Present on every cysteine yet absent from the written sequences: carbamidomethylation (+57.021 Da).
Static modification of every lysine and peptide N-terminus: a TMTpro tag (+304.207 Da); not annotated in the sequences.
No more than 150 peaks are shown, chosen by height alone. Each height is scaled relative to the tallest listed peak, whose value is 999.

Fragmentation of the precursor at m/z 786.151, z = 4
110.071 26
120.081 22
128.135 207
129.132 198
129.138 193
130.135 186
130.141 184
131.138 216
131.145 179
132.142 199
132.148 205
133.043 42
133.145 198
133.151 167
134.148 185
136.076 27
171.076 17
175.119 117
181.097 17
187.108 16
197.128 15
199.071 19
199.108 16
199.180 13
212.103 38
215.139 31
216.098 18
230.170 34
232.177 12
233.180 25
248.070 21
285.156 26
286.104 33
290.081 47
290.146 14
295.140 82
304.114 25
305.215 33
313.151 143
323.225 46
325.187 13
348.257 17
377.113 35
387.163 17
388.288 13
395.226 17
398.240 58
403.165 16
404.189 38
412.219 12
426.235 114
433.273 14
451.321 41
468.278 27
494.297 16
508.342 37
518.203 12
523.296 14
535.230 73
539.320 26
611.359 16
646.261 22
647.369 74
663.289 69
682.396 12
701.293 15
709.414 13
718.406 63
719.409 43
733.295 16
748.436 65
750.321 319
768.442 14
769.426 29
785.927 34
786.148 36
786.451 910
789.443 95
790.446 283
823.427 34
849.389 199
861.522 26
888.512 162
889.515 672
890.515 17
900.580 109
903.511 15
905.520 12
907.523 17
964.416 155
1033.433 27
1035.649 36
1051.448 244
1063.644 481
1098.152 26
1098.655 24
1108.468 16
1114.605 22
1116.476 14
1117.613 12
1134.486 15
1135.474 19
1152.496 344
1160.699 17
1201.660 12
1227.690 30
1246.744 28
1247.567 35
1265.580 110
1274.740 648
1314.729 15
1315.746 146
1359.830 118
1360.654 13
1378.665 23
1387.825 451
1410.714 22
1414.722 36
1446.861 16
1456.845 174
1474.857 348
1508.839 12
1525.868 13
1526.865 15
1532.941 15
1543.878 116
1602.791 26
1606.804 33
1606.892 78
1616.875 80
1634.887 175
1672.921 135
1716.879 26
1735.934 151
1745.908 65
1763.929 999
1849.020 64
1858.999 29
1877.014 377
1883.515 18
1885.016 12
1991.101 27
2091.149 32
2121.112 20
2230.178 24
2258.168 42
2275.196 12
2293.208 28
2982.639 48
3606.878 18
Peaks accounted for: reporter 128.135; reporter 129.132; reporter 129.138; reporter 130.135; reporter 130.141; reporter 131.138; reporter 131.145; reporter 132.142; reporter 132.148; immonium C(cam) 133.043; reporter 133.145; reporter 133.151; reporter 134.148; immonium Y 136.076; y1 175.119; int(VS) 187.108; int(LT-H2O) 197.128; int(PN) 212.103; int(LT) 215.139; int(SQ) 216.098; int(SC) 248.070; int(TSD-H2O) 286.104; int(CE) 290.081; y2 290.146; int(TSD) 304.114; whole tag 305.215; int(PNI) 325.187; int(SCE) 377.113; y3-NH3 387.163; int(CEL) 403.165; y3 404.189; int(PNIS) 412.219; b1 468.278; y4-NH3 518.203; y4 535.230; y5-NH3 646.261; y5 663.289; int(PNISCE) 701.293; y6-NH3 733.295; y6 750.321; prec++++ 786.148; y7 849.389; b2 900.580; y8 964.416; y9-H2O 1033.433; a3 1035.649; y9 1051.448; b3 1063.644; y10-H2O 1134.486; y10-NH3 1135.474; y10 1152.496; b4 1160.699; a5 1246.744; y11-H2O 1247.567; y11 1265.580; b5 1274.740; a6 1359.830; y12-H2O 1360.654; y12 1378.665; b6 1387.825; a7 1446.861; b7-H2O 1456.845; b7 1474.857; a8 1606.892; b8-H2O 1616.875; b8 1634.887; a9 1735.934; b9-H2O 1745.908; b9 1763.929; a10 1849.020; b10-H2O 1858.999; b10 1877.014; b12 2091.149; b14-H2O 2275.196; b14 2293.208
Candidate sequences:
1) YKYPNISCELLTSDVSQMNDR (confident)
Modifications: only the fixed ones; Intensity explained: 67%; Cleavages seen: 20 of 20; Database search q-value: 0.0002; Species: Rattus norvegicus; Precursor neutral mass: 3140.575 Da; Residues the ladder does not order: none

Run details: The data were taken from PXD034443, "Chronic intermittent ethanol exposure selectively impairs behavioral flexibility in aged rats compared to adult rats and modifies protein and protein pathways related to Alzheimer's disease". Sample: Rattus norvegicus. Peptides were produced with trypsin as the protease. The instrument in this experiment was Q Exactive HF.